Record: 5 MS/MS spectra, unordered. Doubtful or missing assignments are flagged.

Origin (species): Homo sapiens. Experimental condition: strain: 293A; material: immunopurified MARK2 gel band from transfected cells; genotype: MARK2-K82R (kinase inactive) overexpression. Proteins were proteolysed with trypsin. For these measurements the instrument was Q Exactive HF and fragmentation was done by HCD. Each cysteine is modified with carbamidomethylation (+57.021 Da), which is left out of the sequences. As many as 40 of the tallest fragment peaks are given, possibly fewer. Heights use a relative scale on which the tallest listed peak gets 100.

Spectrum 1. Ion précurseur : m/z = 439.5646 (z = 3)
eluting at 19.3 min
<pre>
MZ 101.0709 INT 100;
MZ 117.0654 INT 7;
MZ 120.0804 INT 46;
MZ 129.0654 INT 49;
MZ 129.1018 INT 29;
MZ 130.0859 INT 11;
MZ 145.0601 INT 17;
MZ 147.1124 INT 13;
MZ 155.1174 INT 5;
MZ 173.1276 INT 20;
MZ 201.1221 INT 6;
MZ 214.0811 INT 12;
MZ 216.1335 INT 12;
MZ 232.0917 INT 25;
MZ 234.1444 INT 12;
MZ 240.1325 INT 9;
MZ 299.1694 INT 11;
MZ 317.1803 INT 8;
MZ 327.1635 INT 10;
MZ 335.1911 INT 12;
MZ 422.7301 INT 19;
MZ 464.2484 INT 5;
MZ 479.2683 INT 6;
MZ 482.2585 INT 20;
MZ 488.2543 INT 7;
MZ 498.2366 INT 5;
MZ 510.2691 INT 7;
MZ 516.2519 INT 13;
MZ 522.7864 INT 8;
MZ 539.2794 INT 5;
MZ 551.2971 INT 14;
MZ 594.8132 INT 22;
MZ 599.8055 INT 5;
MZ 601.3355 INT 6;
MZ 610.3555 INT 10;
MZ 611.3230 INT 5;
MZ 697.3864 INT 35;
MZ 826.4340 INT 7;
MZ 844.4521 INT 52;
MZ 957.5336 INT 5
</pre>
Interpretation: GASGSIFSKFTSK, probability 0.99
Bonds covered: 11 of 12
Annotated peaks: {"101.07": "a2", "117.07": "int(SG-CO)", "120.08": "immonium F", "129.07": "b2", "129.10": "y1-H2O", "130.09": "y1-NH3", "145.06": "int(SG)", "147.11": "y1", "173.13": "int(SI-CO)", "201.12": "int(SI)", "214.08": "int(SGS-H2O)", "216.13": "y2-H2O", "232.09": "int(SGS)", "234.14": "y2", "317.18": "y3-H2O", "335.19": "y3", "422.73": "y7^2", "464.25": "y4-H2O", "479.27": "y8^2", "482.26": "y4", "510.27": "int(FSKF)", "522.79": "y9^2", "551.30": "y10^2", "594.81": "y11^2", "610.36": "y5", "697.39": "y6", "826.43": "y7-H2O", "844.45": "y7", "957.53": "y8"}

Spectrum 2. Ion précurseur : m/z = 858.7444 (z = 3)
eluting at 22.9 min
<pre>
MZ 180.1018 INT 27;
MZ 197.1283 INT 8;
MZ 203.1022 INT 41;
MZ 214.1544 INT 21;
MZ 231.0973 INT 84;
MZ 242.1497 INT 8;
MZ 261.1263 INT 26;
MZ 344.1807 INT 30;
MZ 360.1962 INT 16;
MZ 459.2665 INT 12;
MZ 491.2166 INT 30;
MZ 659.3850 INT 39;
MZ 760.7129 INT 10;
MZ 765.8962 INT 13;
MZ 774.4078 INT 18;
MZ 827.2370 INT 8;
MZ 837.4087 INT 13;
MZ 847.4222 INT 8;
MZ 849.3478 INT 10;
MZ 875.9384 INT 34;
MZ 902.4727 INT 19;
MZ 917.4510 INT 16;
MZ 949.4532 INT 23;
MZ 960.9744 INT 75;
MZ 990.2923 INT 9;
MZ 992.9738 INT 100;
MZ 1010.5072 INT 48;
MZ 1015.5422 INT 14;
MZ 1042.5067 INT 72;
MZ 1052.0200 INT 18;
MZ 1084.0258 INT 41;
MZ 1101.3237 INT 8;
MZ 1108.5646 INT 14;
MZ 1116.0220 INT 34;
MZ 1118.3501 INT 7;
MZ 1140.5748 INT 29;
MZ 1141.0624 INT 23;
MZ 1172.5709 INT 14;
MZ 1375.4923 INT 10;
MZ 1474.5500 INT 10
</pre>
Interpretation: TELM[Oxidation]VSM[Oxidation]GYTREEIQDSLVGQR, probability 0.99
Bonds covered: 14 of 21
Annotated peaks: {"203.10": "a2", "214.15": "int(IQ-CO)", "231.10": "b2", "242.15": "int(IQ)", "261.13": "int(LM[Oxidation])", "344.18": "b3", "360.20": "y3", "459.27": "y4", "491.22": "b4", "659.39": "y6", "765.90": "y13^2", "774.41": "y7", "837.41": "parent-CH4SO^3", "847.42": "y14^2", "875.94": "y15^2", "902.47": "y8", "917.45": "y16-CH4SO^2", "949.45": "y16^2", "960.97": "y17-CH4SO^2", "992.97": "y17^2", "1010.51": "y18-CH4SO^2", "1015.54": "y9", "1042.51": "y18^2", "1084.03": "y19-CH4SO^2", "1116.02": "y19^2", "1172.57": "y20^2"}

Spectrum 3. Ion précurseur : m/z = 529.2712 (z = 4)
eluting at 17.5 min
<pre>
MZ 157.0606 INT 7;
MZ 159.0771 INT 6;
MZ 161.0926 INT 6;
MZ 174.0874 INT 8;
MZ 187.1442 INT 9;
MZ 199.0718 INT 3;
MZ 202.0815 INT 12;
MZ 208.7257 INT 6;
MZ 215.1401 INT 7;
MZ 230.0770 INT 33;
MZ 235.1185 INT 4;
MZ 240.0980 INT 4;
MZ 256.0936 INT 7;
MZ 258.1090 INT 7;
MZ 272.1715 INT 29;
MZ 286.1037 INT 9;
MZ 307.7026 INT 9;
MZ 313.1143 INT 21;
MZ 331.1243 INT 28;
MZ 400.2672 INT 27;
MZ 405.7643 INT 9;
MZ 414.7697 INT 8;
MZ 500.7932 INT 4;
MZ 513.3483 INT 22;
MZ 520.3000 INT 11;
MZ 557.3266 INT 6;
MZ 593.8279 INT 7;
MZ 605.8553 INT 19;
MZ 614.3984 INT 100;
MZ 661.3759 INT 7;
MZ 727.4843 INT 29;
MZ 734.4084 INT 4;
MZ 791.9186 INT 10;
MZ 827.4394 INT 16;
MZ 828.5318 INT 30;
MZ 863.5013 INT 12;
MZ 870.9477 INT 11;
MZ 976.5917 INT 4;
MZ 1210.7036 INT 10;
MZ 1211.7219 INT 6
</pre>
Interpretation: NSATSADEQPHIGNYRLLK, probability 0.99
Bonds covered: 10 of 18
Annotated peaks: {"174.09": "a2", "187.14": "y3^2", "202.08": "b2", "256.09": "b3-NH3", "557.33": "y9^2", "605.86": "y10^2", "661.38": "y11-NH3^2", "734.41": "y12^2", "791.92": "y13^2", "827.44": "y14^2", "863.50": "y7", "870.95": "y15^2", "976.59": "y8", "1210.70": "y10"}

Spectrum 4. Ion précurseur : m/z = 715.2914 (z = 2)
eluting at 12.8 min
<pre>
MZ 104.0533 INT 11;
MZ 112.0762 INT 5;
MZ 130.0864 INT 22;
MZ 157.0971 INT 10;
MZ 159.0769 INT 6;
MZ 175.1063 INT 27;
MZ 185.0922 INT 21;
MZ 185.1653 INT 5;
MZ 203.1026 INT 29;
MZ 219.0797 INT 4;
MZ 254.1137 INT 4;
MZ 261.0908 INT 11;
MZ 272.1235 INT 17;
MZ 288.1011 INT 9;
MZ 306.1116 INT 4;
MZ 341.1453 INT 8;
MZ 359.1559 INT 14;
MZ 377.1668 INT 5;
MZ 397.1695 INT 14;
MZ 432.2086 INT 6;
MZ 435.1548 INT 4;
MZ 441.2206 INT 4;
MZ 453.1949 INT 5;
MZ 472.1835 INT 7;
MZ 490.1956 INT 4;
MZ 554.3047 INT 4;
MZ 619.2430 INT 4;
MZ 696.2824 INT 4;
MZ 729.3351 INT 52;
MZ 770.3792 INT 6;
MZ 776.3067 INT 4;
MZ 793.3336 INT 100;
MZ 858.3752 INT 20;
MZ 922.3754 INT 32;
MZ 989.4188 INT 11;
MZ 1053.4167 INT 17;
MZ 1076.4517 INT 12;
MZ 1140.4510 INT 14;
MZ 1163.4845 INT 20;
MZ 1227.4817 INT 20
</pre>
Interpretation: TTSSMEPNEM[Oxidation]MR, probability 0.50; alternatively TTSSMEPNEMM[Oxidation]R, probability 0.50
Annotated peaks (top candidate): {"104.05": "immonium M", "175.11": "a2", "185.09": "b2-H2O", "203.10": "b2", "219.08": "int(SM)", "261.09": "int(ME)", "272.12": "b3-H2O", "288.10": "int(SSM-H2O)", "306.11": "int(SSM)", "341.15": "int(EPN)", "359.16": "b4-H2O", "377.17": "b4", "397.17": "y6^2", "435.15": "int(SSME)", "453.19": "y3", "472.18": "int(MEPN)", "490.20": "b5-H2O", "619.24": "b6-H2O", "696.28": "y5", "729.34": "y6-CH4SO", "776.31": "y6-NH3", "793.33": "y6", "858.38": "y7-CH4SO", "922.38": "y7", "989.42": "y8-CH4SO", "1053.42": "y8", "1076.45": "y9-CH4SO", "1140.45": "y9", "1163.48": "y10-CH4SO", "1227.48": "y10"}

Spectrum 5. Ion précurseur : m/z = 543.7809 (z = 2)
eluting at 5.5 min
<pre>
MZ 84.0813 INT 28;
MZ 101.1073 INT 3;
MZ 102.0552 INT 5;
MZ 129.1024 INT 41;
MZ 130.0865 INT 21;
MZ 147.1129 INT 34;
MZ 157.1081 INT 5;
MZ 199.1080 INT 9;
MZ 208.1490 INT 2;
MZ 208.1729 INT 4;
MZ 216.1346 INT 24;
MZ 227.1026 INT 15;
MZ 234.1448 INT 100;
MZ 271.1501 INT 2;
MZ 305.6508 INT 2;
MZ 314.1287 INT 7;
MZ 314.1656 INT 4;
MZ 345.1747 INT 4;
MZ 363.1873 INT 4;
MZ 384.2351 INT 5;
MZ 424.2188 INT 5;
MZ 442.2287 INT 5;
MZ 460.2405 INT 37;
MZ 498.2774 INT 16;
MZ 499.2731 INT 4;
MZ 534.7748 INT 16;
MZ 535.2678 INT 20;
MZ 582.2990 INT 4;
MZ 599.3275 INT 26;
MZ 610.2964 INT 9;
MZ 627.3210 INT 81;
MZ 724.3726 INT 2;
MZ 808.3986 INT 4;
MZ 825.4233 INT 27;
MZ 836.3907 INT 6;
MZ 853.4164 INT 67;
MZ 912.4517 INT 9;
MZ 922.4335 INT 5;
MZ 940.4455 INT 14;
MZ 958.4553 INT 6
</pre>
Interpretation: RNLNEPESK, probability 0.99
Bonds covered: 7 of 8
Annotated peaks: {"84.08": "immonium K-NH3", "101.11": "immonium K", "102.06": "immonium E", "129.10": "y1-H2O", "130.09": "y1-NH3", "147.11": "y1", "199.11": "int(EP-CO)", "216.13": "y2-H2O", "227.10": "int(EP)", "234.14": "y2", "271.15": "b2", "305.65": "b5-NH3^2", "314.17": "b5^2", "345.17": "y3-H2O", "363.19": "y3", "384.24": "b3", "442.23": "y4-H2O", "460.24": "y4", "498.28": "b4", "534.77": "parent-H2O^2", "535.27": "parent-NH3^2", "599.33": "a5", "610.30": "b5-NH3", "627.32": "b5", "724.37": "b6", "825.42": "a7", "836.39": "b7-NH3", "853.42": "b7", "912.45": "a8", "922.43": "b8-H2O", "940.45": "b8"}